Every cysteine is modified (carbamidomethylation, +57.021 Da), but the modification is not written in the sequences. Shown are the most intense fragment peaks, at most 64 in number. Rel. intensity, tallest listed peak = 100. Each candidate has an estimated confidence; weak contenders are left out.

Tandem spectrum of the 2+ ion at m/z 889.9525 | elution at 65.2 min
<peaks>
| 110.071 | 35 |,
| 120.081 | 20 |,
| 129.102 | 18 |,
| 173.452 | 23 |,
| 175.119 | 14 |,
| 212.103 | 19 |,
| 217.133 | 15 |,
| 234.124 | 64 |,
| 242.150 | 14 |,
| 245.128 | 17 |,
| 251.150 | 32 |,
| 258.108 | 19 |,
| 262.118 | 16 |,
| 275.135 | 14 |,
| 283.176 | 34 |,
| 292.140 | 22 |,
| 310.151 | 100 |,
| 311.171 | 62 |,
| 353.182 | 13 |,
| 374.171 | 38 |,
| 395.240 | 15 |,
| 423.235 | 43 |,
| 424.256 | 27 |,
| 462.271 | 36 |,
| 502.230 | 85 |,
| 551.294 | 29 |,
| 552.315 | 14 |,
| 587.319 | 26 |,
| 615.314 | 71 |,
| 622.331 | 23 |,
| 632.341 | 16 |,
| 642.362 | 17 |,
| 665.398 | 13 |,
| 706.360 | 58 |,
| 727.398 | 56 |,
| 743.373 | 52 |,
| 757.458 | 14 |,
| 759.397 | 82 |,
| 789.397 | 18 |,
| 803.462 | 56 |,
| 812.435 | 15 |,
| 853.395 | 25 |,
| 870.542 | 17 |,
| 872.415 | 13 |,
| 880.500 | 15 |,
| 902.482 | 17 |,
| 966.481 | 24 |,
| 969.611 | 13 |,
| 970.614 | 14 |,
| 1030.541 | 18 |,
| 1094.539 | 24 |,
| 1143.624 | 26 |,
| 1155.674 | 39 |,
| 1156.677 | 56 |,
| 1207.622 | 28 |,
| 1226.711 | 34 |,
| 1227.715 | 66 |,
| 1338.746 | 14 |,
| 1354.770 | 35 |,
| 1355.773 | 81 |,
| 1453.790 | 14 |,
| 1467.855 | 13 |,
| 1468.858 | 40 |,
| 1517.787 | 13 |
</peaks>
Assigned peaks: 759.397 -> y14++, 234.124 -> a2, 706.360 -> y6, 727.398 -> y14-CH4SO++, 462.271 -> y4, 1207.622 -> y10, 1143.624 -> y10-CH4SO, 853.395 -> y7, 1094.539 -> y9, 966.481 -> y8, 120.081 -> F immonium, 129.102 -> y1-H2O, 1030.541 -> y9-CH4SO, 789.397 -> y7-CH4SO, 902.482 -> y8-CH4SO, 642.362 -> y6-CH4SO, 262.118 -> b2, 1453.790 -> y14-CH4SO, 1517.787 -> y14
Peptide: NFPGGVIQLM[Oxidation]PM[Oxidation]PAFK
Confidence: probable, 90%
Next best: none
Formula: C82H127N19O21S2; Precursor mass error: +0.5 ppm; Explained intensity: 29%; Bonds covered: 7 of 15; Protein: Fumarate reductase iron-sulfur subunit (frdB, A0AA86ALI7); Precursor neutral mass: 1777.890 Da

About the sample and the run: The study's record names Sulfurospirillum multivorans and Sulfurospirillum cavolei NBRC 109482. Sample conditions: material: cells; extract: crude extract, short SDS gel cleanup. The sample was digested using trypsin. For these measurements the instrument was Orbitrap Fusion and fragmentation was done by HCD.